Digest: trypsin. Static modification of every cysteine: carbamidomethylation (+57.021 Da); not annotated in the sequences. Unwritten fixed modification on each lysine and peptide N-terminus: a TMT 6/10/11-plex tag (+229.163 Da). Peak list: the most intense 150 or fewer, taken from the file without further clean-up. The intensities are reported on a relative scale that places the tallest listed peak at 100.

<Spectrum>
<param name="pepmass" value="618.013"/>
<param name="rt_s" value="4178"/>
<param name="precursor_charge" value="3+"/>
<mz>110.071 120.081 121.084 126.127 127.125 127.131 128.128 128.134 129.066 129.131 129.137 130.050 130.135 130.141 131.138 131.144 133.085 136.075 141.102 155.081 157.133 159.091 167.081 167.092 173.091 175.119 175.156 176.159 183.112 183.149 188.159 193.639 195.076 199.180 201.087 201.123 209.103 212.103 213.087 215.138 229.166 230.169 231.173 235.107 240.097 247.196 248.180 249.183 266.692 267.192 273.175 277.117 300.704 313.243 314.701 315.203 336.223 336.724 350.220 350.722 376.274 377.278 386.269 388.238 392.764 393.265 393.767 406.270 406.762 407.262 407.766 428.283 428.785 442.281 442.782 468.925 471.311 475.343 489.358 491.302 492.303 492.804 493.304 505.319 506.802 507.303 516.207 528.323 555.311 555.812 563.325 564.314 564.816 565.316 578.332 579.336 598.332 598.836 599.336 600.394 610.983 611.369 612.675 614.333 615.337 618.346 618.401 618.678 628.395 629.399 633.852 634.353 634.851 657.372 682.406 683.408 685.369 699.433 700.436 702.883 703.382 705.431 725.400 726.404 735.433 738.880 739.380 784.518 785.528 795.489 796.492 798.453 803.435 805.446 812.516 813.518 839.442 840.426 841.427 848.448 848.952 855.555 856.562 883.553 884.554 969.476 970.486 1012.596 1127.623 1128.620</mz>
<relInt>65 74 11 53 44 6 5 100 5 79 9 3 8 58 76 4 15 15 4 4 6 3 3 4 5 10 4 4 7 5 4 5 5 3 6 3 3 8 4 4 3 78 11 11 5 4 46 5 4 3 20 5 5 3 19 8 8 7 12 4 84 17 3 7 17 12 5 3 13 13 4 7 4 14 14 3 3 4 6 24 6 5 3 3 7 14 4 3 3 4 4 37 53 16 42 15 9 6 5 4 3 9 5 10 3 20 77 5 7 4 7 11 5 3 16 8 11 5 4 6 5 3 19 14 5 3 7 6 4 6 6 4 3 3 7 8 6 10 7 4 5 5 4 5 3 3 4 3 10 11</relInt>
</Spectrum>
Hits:
- RIEALAEDFSDK (high)
Formula: C76[13C]8H136N18[15N]2O26
Monoisotopic mass: 1851.0144 Da
Matched intensity: 60%
Bond coverage: 10 of 11
Stretches of unproven order: I2-E3
Fragment assignments: 120.081 (immonium F), 121.084 (immonium F iso1), 126.127 (reporter ion), 127.125 (reporter ion), 127.131 (reporter ion), 128.128 (reporter ion), 128.134 (reporter ion), 129.131 (reporter ion), 129.137 (reporter ion), 130.135 (reporter ion), 130.141 (reporter ion), 131.138 (reporter ion), 131.144 (reporter ion), 193.639 (b1++), 230.169 (cleaved tag), 231.173 (cleaved tag iso1), 314.701 (b3++), 315.203 (b3++ iso1), 350.220 (b4++), 350.722 (b4++ iso1), 376.274 (y1), 377.278 (y1 iso1), 386.269 (b1), 406.762 (b5++), 407.262 (b5++ iso1), 407.766 (b5++ iso2), 442.281 (b6++), 442.782 (b6++ iso1), 491.302 (y2), 492.303 (y2 iso1), 493.304 (y2 iso2), 506.802 (b7++), 555.311 (b8-H2O++), 555.812 (b8-H2O++ iso1), 564.314 (b8++), 578.332 (y3), 579.336 (y3 iso1), 611.369 (b3-NH3), 628.395 (b3), 629.399 (b3 iso1), 682.406 (b4-NH3), 683.408 (b4-NH3 iso1), 699.433 (b4), 700.436 (b4 iso1), 725.400 (y4), 726.404 (y4 iso1), 738.880 (b11++), 784.518 (a5), 785.528 (a5 iso1), 795.489 (b5-NH3), 796.492 (b5-NH3 iso1), 812.516 (b5), 840.426 (y5), 841.427 (y5 iso1), 855.555 (a6), 856.562 (a6 iso1), 883.553 (b6), 884.554 (b6 iso1), 969.476 (y6), 1012.596 (b7), 1127.623 (b8), 1128.620 (b8 iso1)